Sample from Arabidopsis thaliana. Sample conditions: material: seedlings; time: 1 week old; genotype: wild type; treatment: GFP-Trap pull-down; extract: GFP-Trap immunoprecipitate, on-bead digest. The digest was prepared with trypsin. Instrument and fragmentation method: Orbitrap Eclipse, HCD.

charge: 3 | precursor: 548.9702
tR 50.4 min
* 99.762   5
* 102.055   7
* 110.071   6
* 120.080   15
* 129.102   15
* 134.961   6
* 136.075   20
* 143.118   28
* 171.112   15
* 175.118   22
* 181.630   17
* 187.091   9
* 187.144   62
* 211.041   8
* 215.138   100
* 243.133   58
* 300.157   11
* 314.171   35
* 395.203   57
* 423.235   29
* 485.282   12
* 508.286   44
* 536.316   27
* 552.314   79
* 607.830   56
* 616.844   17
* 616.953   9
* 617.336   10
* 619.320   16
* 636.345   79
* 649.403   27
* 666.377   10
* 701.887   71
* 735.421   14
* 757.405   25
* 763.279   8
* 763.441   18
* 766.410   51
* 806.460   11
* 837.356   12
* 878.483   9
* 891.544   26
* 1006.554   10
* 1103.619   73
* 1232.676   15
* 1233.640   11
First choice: IEAVEPDKNLITFR [secure]
PTMs: none
Elemental formula: C74H121N19O23
Precursor error: +0.3 ppm
Neutral mass: 1643.889 Da
Order not shown by the fragments: T12-F13
Peaks accounted for: {"102.06": "imm(E)", "120.08": "imm(F)", "143.12": "internal-AV-CO", "171.11": "internal-AV", "175.12": "y(1)", "215.14": "a(2)", "243.13": "b(2)", "300.16": "internal-EAV", "314.17": "b(3)", "423.24": "y(3)", "536.32": "y(4)", "552.31": "y(9)++", "607.83": "y(10)-H2O++", "616.84": "y(10)++", "649.40": "y(5)", "666.38": "y(11)++", "701.89": "y(12)++", "757.41": "y(13)-H2O++", "763.44": "y(6)", "766.41": "y(13)++", "891.54": "y(7)", "1006.55": "y(8)", "1103.62": "y(9)", "1232.68": "y(10)"}
Likely also present: TLATDGYDAVQIGYR [z=3] - y(3) 395.20, y(4) 508.29, y(5) 636.35, b(8) 837.36